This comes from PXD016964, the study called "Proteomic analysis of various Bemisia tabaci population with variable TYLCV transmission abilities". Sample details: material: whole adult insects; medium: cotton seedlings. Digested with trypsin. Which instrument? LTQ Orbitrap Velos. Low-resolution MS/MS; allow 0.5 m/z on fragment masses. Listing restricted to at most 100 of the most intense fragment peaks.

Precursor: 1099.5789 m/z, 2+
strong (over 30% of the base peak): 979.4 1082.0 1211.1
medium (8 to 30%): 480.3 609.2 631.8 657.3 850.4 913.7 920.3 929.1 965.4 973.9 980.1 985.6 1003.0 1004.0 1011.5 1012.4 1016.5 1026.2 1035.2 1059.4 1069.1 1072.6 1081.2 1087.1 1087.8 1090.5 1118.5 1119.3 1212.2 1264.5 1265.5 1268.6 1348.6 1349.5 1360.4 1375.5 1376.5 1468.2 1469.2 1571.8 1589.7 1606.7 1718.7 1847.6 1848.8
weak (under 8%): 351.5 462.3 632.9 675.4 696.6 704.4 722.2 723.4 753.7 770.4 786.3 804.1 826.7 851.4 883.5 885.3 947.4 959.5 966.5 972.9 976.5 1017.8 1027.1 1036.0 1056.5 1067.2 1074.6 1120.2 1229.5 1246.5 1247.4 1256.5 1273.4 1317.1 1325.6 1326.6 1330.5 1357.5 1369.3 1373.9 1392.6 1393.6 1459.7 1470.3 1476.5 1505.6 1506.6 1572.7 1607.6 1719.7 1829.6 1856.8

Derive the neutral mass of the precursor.
2197.143 Da [(m/z − 1.00728) × 2].

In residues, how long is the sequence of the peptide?
19 amino acid residues.

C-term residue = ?
Lysine, K.

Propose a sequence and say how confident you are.
1. EVISYTLQGNKDKIEEGFK (highly likely, 90%)

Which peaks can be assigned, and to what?
850.4 = y7; 929.1 = y16++; 1090.5 = prec-H2O++; 1264.5 = y11; 1348.6 = b12; 1375.5 = y12-NH3; 1265.5 = y11 iso1; 985.6 = y17++; 609.2 = y5; 1376.5 = y12-NH3 iso1; 1035.2 = y18++; 965.4 = y8; 1606.7 = y14; 1589.7 = b14 or y14-NH3; 1571.8 = b14-H2O; 1349.5 = b12 iso1; 480.3 = y4; 1856.8 = y16; 1607.6 = y14 iso1; 947.4 = y8-H2O; 851.4 = y7 iso1; 722.2 = y6; 885.3 = y15++; 966.5 = y8 iso1; 675.4 = b6-H2O; 1459.7 = b13-NH3; 1392.6 = y12; 1393.6 = y12 iso1; 1330.5 = b12-H2O; 704.4 = y6-H2O

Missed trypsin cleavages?
2 missed, following K11 and K13.

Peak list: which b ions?
b12.

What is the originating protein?
Uncharacterized protein (BEMITA_LOCUS8091, A0A9P0AEW0), residues 113 to 131.